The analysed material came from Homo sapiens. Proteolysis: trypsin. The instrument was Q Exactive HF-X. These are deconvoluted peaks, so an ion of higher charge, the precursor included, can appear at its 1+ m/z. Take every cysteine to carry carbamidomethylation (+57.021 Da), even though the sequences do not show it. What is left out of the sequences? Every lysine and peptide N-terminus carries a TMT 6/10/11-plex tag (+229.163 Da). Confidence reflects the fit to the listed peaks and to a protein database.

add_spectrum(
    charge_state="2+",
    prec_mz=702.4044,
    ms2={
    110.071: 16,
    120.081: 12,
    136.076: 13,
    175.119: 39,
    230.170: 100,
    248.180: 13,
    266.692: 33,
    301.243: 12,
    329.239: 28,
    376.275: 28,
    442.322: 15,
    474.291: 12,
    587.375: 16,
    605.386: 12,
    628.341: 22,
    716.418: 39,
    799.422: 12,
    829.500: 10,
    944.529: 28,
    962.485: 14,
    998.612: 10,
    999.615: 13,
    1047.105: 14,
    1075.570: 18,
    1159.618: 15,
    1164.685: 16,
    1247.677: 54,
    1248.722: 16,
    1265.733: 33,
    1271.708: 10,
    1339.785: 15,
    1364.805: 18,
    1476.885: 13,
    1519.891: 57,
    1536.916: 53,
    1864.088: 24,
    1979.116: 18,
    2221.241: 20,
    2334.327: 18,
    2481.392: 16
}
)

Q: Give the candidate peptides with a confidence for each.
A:
* VLYYMEK - 95%

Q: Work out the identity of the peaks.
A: 376.275 y1, 799.422 y4, 962.485 y5, 1075.570 y6, 329.239 b1, 442.322 b2, 605.386 b3, 587.375 b3-H2O, 301.243 a1, 136.076 immonium Y, 230.170 intact tag

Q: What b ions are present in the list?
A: b1, b2 and b3.

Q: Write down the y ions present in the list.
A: y1, y4, y5 and y6.